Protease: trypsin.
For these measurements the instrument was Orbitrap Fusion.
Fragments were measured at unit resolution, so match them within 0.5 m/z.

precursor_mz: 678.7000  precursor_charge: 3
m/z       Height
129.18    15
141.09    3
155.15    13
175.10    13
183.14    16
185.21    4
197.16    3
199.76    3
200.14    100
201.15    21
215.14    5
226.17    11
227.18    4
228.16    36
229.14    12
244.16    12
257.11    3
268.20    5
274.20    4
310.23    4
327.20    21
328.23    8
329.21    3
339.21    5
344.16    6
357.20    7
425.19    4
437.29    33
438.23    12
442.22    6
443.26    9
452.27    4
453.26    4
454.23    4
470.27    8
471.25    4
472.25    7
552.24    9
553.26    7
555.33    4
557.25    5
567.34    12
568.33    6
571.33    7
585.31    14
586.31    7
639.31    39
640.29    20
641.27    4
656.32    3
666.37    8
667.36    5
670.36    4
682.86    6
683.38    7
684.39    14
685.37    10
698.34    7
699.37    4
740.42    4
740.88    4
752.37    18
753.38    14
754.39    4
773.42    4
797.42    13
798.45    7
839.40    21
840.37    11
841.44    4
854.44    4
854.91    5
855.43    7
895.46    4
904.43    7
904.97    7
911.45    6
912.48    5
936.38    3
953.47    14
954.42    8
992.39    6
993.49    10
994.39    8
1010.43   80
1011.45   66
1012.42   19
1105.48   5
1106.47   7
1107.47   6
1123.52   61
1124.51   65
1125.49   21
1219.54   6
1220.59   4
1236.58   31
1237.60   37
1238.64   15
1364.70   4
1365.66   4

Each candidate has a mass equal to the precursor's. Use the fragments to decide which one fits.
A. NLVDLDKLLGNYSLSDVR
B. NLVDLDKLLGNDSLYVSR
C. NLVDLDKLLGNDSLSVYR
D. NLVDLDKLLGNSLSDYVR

Which one? D, NLVDLDKLLGNSLSDYVR. Matching b and y ions: 20 for A, 21 for B, 22 for C and 25 for D.

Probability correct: 0.99
Annotated peaks: 200.14 (a2+); 1010.43 (y9+); 1123.52 (y10+); 639.31 (y5+); 228.16 (b2+); 437.29 (y3+); 1236.58 (y11+); 839.40 (y7+); 327.20 (b3+); 640.29 (y5+ 13C); 752.37 (y6+); 953.47 (y8+); 175.10 (y1+); 797.42 (y14++); 438.23 (y3+ 13C); 840.37 (y7+ 13C); 993.49 (y9-NH3+); 552.24 (y4+); 994.39 (y9-NH3+ 13C); 954.42 (y8+ 13C); 698.34 (b13++); 442.22 (b4+); 682.86 (y12++); 911.45 (b8+); 555.33 (b5+); 274.20 (y2+); 740.42 (y13++); 425.19 (b4-NH3+); 670.36 (b6+); 310.23 (b3-NH3+); 1364.70 (y12+); 854.44 (y15++); 936.38 (y8-NH3+); 257.11 (y2-NH3+)